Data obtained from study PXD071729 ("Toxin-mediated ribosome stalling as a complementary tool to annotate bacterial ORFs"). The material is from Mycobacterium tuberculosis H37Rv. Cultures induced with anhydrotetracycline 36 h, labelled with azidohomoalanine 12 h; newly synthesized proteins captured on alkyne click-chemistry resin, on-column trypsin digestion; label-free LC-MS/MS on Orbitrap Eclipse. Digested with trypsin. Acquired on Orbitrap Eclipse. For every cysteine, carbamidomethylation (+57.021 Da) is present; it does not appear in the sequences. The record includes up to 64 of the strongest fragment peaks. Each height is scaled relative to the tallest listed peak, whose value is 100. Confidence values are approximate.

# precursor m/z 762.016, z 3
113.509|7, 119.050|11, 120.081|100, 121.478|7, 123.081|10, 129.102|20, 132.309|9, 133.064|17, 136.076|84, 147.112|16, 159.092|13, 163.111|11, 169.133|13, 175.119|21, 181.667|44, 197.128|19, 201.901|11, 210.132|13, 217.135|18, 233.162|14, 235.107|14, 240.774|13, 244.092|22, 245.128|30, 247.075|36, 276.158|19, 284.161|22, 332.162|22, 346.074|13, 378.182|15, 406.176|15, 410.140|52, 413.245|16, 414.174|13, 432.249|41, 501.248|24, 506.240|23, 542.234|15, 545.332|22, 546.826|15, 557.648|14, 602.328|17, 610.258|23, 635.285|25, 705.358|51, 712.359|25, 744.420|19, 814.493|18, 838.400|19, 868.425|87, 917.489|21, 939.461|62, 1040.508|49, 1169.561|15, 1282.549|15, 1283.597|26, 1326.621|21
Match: MDYLSPFFNETAYCLGVEK, almost certain, 99%
Modified residues: only the fixed ones
Elemental formula: C104H150N22O32S2
Backbone bonds with an ion: 13 of 18
Protein's organism: Mycobacterium tuberculosis
Precursor neutral mass: 2283.026 Da
Explained peaks: 120.081 = F immonium, 129.102 = y1-H2O, 136.076 = Y immonium, 147.112 = y1, 217.135 = int PF-CO, 235.107 = int AY, 244.092 = int NE, 245.128 = int PF, 247.075 = b2, 276.158 = y2, 332.162 = int SPF, 410.140 = b3, 432.249 = y4, 506.240 = int PFFN, 545.332 = y5, 610.258 = b5, 635.285 = int PFFNE, 705.358 = y6, 868.425 = y7, 939.461 = y8, 1040.508 = y9, 1169.561 = y10, 1283.597 = y11